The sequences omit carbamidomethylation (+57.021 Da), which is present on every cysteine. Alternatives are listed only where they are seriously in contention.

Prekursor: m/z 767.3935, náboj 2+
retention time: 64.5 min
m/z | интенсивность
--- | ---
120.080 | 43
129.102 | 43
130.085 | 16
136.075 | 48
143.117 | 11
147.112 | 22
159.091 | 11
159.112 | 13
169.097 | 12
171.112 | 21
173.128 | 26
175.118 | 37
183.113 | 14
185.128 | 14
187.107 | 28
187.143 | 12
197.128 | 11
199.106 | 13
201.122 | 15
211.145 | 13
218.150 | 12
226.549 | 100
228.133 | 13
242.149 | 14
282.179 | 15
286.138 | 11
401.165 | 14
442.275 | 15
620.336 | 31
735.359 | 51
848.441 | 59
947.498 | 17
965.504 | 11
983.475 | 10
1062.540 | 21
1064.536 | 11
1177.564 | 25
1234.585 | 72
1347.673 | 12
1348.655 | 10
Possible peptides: {"VSIGDDVIDGTISSR": "99%"}
Modifications: none
Elemental formula: C63H108N18O26
Calculated mass: 1532.7682 Da
Precursor error: +2.8 ppm
Share of listed intensity explained: 53%
Bonds covered: 9 of 14
Residues the ladder does not order: V1-S2, G10-S14
Peaks accounted for:
* 143.117 = int. IG-CO
* 159.112 = a2
* 169.097 = b2-H2O
* 171.112 = int. IG
* 173.128 = int. SI-CO
* 175.118 = y1
* 183.113 = int. SI-H2O
* 187.107 = b2
* 201.122 = int. SI
* 282.179 = b3-H2O
* 286.138 = int. IGD
* 401.165 = int. IGDD
* 620.336 = y6
* 735.359 = y7
* 848.441 = y8
* 947.498 = y9
* 1062.540 = y10
* 1177.564 = y11
* 1234.585 = y12
* 1347.673 = y13

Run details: Experimental condition: material: tomb wall material. Digest: trypsin. The mass spectrometer was Orbitrap Exploris 480.